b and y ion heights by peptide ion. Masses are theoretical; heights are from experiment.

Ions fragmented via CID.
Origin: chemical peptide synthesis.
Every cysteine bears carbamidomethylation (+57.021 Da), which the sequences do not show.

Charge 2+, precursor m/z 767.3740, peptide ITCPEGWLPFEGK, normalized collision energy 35
215.139 [1] = b2
333.177 [13] = y3
375.170 [47] = b3
438.734 [1] = y7(2+)
467.245 [1] = y8(2+)
472.222 [7] = b4
480.245 [14] = y4
531.766 [5] = y9(2+)
577.298 [559] = y5
580.293 [41] = y10(2+)
601.265 [31] = b5
658.286 [19] = b6
660.308 [999] = y11(2+)
690.382 [206] = y6
710.832 [72] = y12(2+)
844.366 [124] = b7
876.461 [55] = y7
933.483 [106] = y8
957.450 [306] = b8
1054.503 [8] = b9
1062.526 [21] = y9
1159.578 [736] = y10
1201.571 [22] = b10
1319.609 [68] = y11
1330.614 [58] = b11
1387.635 [9] = b12
1420.657 [4] = y12

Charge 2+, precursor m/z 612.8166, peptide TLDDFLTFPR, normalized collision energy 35
175.119 [9] = y1
215.139 [161] = b2
272.172 [300] = y2
317.190 [4] = y5(2+)
330.166 [71] = b3
390.724 [3] = y6(2+)
419.240 [573] = y3
445.193 [90] = b4
505.751 [12] = y8(2+)
520.288 [565] = y4
562.293 [37] = y9(2+)
592.261 [146] = b5
633.372 [368] = y5
705.345 [212] = b6
780.440 [166] = y6
806.393 [248] = b7
895.467 [159] = y7
953.461 [170] = b8
1010.494 [999] = y8
1050.514 [12] = b9
1123.578 [5] = y9

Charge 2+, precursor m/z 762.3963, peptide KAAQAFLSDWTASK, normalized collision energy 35
234.145 [95] = y2
271.176 [67] = b3
305.182 [147] = y3
399.235 [27] = b4
406.230 [160] = y4
409.232 [9] = b8(2+)
454.230 [28] = y8(2+)
466.745 [8] = b9(2+)
470.272 [171] = b5
527.764 [4] = y9(2+)
563.282 [14] = y10(2+)
592.309 [999] = y5
610.309 [40] = b11(2+)
617.341 [230] = b6
627.312 [11] = y11(2+)
645.828 [36] = b12(2+)
689.344 [83] = b13(2+)
698.349 [52] = y13(2+)
707.336 [269] = y6
730.425 [547] = b7
794.368 [716] = y7
817.457 [105] = b8
907.452 [686] = y8
932.484 [943] = b9
1054.520 [984] = y9
1118.563 [166] = b10
1125.557 [868] = y10
1219.611 [207] = b11
1253.616 [238] = y11
1290.648 [307] = b12
1324.653 [440] = y12
1377.680 [181] = b13
1395.690 [472] = y13

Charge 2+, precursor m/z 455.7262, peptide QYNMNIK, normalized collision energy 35
147.113 [185] = y1
253.144 [1] = y4(2+)
260.197 [460] = y2
292.129 [112] = b2
310.165 [149] = y5(2+)
374.240 [999] = y3
391.697 [214] = y6(2+)
406.172 [84] = b3
505.280 [427] = y4
537.213 [6] = b4
619.323 [561] = y5
651.255 [7] = b5
764.340 [56] = b6
782.387 [148] = y6